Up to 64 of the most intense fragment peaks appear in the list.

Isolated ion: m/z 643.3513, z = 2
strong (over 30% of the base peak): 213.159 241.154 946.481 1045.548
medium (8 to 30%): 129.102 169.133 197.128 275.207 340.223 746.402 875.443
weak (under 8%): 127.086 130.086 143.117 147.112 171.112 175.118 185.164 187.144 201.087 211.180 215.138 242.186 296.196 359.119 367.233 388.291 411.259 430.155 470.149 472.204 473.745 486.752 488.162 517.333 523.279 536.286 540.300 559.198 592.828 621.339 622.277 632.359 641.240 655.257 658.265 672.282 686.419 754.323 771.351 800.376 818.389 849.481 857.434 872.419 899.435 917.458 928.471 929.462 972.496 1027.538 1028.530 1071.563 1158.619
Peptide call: [+26.0157]-TLVAENDELKK
P(correct): 50%
Precursor neutral mass: 1284.688 Da
Annotation: 213.159: a2, 1045.548: y9, 946.481: y8, 241.154: b2, 875.443: y7, 746.402: y6, 340.223: b3, 129.102: y1-H2O, 275.207: y2, 517.333: y4, 388.291: y3, 1028.530: y9-NH3, 857.434: y7-H2O, 523.279: y9^2+, 147.112: y1, 1027.538: y9-H2O, 359.119: END internal, 929.462: y8-NH3, 928.471: y8-H2O, 632.359: y5, 473.745: y8^2+, 430.155: AEND internal, 171.112: VA internal, 411.259: b4, 242.186: LK internal, 472.204: NDEL internal, 540.300: b5, 130.086: y1-NH3, 488.162: ENDE internal, 201.087: AE internal, 143.117: VA-CO internal

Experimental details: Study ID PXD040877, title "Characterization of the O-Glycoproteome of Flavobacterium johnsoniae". The sample originates from Flavobacterium johnsoniae UW101. Sample conditions: strain: UW101; extract: SDS-PAGE gel bands, trypsin digest. The protease here was trypsin. Acquired on Orbitrap Fusion Lumos.